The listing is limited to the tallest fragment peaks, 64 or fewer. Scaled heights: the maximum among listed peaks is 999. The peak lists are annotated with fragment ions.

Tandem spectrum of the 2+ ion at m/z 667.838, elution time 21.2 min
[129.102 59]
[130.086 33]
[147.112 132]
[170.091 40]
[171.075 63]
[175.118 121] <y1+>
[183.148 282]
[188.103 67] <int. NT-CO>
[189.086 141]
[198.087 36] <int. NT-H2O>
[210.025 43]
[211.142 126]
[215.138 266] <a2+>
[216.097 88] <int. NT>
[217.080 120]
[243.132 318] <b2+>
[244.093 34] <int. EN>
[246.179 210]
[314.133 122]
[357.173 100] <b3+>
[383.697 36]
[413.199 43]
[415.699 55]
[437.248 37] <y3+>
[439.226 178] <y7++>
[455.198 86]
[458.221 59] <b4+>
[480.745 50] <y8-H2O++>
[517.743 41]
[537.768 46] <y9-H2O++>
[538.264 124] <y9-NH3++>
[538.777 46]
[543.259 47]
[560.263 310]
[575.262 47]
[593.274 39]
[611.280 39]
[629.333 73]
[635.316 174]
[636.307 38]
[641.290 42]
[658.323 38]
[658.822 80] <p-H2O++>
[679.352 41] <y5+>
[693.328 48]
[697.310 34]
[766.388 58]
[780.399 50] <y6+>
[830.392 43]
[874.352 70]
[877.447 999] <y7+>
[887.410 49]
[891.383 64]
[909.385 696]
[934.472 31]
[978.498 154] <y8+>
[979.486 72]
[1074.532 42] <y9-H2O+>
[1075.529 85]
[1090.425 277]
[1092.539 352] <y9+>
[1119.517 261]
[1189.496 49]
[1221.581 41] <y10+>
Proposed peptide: IENTPTNQYVR 99%
PTMs: none
Formula: C57H91N17O20
Monoisotopic mass: 1333.6626 Da
Intensity explained: 43%
Backbone bonds with an ion: 8 of 10
Neutral mass: 1333.661 Da

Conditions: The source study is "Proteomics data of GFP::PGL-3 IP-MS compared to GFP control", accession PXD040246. The origin of the sample is Caenorhabditis elegans. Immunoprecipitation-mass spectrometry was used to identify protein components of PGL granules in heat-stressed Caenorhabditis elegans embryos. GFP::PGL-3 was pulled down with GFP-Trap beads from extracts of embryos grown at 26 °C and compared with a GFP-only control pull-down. Recorded for this sample: material: embryos; treatment: heat stress (26 °C); extract: GFP-Trap immunoprecipitation. Digestion: trypsin. Instrument: Orbitrap Exploris 480; fragmentation: HCD.